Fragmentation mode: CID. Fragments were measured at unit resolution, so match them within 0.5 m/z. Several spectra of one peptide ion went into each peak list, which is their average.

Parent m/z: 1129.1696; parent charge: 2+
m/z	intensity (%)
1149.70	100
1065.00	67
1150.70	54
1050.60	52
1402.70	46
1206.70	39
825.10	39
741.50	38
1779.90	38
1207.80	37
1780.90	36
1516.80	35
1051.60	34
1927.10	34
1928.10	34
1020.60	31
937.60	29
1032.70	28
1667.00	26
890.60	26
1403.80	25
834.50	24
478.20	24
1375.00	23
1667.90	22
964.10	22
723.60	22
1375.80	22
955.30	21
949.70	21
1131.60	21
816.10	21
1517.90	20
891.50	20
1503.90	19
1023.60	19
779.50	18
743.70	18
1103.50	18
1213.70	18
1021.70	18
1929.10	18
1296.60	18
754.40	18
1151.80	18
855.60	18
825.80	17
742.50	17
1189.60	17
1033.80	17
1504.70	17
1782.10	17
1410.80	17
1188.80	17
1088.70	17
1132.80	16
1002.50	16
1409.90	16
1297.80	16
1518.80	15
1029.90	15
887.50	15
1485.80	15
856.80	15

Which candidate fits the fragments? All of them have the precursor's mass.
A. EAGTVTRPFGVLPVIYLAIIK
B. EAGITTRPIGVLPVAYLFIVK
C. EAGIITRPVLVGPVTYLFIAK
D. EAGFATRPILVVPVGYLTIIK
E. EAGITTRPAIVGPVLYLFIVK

The answer is C, EAGIITRPVLVGPVTYLFIAK. Matching the b and y ions to the spectrum gives 4 for A, 2 for B, 19 for C, 4 for D and 2 for E.

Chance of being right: 99%
Fragment assignments: {"478.20": "y4", "741.50": "b7", "742.50": "b7 isotope", "754.40": "y6", "855.60": "y7", "887.50": "y16²⁺", "890.60": "b17²⁺", "937.60": "b9", "964.10": "b18²⁺", "1020.60": "b19²⁺", "1032.70": "b10-H2O", "1033.80": "b10-H2O isotope", "1050.60": "b10", "1065.00": "y20²⁺", "1131.60": "b11-H2O", "1149.70": "b11", "1150.70": "b11 isotope", "1188.80": "b12-H2O", "1189.60": "b12-NH3 or y11-H2O", "1206.70": "b12", "1402.70": "b14", "1403.80": "b14 isotope", "1485.80": "b15-H2O", "1503.90": "b15", "1516.80": "y14", "1517.90": "y14 isotope", "1667.00": "b16", "1667.90": "b16 isotope", "1779.90": "b17", "1780.90": "b17 isotope", "1927.10": "b18", "1928.10": "b18 isotope"}